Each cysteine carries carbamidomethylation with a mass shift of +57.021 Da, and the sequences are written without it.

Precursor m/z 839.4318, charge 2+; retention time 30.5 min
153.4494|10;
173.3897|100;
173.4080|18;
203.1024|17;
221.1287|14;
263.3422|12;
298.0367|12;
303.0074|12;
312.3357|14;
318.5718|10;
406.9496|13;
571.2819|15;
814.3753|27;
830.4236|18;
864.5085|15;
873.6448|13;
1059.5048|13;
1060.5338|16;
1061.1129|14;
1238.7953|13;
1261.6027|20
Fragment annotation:
571.28	b5
814.38	b8
830.42	precursor-H2O^2+
864.51	y8
Possible peptides:
1) VARDEGADTILTGFGR (prob. 0.60)
Precursor neutral mass: 1676.849 Da

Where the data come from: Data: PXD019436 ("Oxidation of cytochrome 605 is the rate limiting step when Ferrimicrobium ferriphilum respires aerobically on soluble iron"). Organism of origin: Ferrimicrobium acidiphilum DSM 19497. Sample details: run type: fraction series; strain: DSM 19497; material: cells; fraction: basic reverse phase fraction 09. Proteolysis: trypsin. The fragmentation method was HCD, and the measurements were made on Orbitrap Fusion.